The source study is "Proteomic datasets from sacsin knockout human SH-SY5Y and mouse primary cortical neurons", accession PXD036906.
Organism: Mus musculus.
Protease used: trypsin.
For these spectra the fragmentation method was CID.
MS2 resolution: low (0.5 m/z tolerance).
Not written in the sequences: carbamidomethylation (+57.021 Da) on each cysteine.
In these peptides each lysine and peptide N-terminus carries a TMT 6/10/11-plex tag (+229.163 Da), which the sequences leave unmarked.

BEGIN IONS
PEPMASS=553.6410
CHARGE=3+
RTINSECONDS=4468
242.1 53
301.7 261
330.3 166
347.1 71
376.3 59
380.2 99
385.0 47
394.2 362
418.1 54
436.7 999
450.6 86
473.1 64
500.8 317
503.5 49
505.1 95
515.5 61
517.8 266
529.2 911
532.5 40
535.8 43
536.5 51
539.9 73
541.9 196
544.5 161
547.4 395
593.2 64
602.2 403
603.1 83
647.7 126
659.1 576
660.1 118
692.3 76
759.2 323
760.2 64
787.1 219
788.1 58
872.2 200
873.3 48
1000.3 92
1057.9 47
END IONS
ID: WTELLQGPSAATR
Match confidence: 99%
Runners-up: nothing close
Modifications: only the fixed ones
Theoretical neutral mass: 1657.8991 Da
Intensity explained: 84%
Bonds covered: 8 of 12
Organism: Mus musculus
Precursor neutral mass: 1657.901 Da
Residues the ladder does not order: W1-L4, T12-R13
Fragment annotation: y6++ 301.7; y7++ 330.3; y3+ 347.1; b4++ 380.2; y8-H2O++ 385.0; y8++ 394.2; y4+ 418.1; b5++ 436.7; y9++ 450.6; b6++ 500.8; y5+ 505.1; b7++ 529.2; precursor-H2O+++ 547.4; y6+ 602.2; y6+ isotope 603.1; b10-H2O++ 647.7; y7+ 659.1; y7+ isotope 660.1; b11++ 692.3; b4+ 759.2; b4+ isotope 760.2; y8+ 787.1; y8+ isotope 788.1; b5+ 872.2; b5+ isotope 873.3; b6+ 1000.3